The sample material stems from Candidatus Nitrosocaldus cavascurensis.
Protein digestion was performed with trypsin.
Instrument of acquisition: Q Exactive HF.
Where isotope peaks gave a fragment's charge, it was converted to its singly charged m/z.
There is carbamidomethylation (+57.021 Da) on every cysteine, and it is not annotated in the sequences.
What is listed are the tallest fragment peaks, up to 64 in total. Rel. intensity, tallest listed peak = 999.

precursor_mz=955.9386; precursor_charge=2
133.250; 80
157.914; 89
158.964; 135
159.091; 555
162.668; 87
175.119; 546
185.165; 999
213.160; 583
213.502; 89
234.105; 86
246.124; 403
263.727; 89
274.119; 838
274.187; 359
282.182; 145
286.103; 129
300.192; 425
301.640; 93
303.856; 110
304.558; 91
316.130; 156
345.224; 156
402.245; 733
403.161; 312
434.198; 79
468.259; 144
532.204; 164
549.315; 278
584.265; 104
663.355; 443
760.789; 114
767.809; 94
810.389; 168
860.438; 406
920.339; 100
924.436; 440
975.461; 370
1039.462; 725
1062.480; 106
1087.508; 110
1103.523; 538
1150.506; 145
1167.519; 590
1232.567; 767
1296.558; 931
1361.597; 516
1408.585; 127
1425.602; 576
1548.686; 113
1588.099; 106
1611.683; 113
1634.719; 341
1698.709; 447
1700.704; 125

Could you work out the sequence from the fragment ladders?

Precursor m/z = 955.9386, charge = 2+, neutral mass = 1909.863 Da.

Here is the y series, read from the C-terminus and starting from water plus a proton (19.018):
y1 175.119: +156.101 = R
y2 274.187: +99.068 = V
y3 345.224: +71.037 = A
y4 402.245: +57.021 = G
y5 549.315: +147.070 = F
y6 663.355: +114.040 = N
y7 810.389: +147.034 = M(+15.99)
y8 924.436: +114.047 = N
y9 1039.462: +115.026 = D
y10 1167.519: +128.057 = Q
y11 1296.558: +129.039 = E
y12 1425.602: +129.044 = E
y13 1611.683: +186.081 = W
y14 1698.709: +87.026 = S
From the last y ion to the whole peptide (MH+): 212.16 = possibly L/I + V

b series, N-terminal residue first, counted from a proton (1.007):
b2 213.160: +212.153 = possibly L/I + V
b3 300.192: +87.032 = S

From these steps alone: [212.153]SWEEQDNM[Oxidation]NFGAVR.

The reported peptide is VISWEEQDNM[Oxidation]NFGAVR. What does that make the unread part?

212.153 Da is VI, whose residues add up to 212.152.
Calculated mass 1909.863 Da; observed 1909.863 Da.

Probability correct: 99%
Explained peaks:
m/z 185.165: a(2)
m/z 1296.558: y(11)
m/z 274.119: int. SW
m/z 1232.567: y(11)-CH4SO
m/z 402.245: y(4)
m/z 1039.462: y(9)
m/z 1167.519: y(10)
m/z 213.160: b(2)
m/z 1425.602: y(12)
m/z 159.091: imm(W)
m/z 175.119: y(1)
m/z 1103.523: y(10)-CH4SO
m/z 1361.597: y(12)-CH4SO
m/z 1698.709: y(14)
m/z 663.355: y(6)
m/z 924.436: y(8)
m/z 300.192: b(3)
m/z 860.438: y(8)-CH4SO
m/z 246.124: int. SW-CO
m/z 975.461: y(9)-CH4SO
m/z 274.187: y(2)
m/z 1634.719: y(14)-CH4SO
m/z 403.161: int. SWE
m/z 549.315: y(5)
m/z 810.389: y(7)
m/z 532.204: int. SWEE
m/z 316.130: int. WE
m/z 345.224: y(3)
m/z 282.182: b(3)-H2O
m/z 468.259: b(4)-H2O
m/z 1408.585: y(12)-NH3
m/z 1611.683: y(13)
m/z 584.265: y(10)^2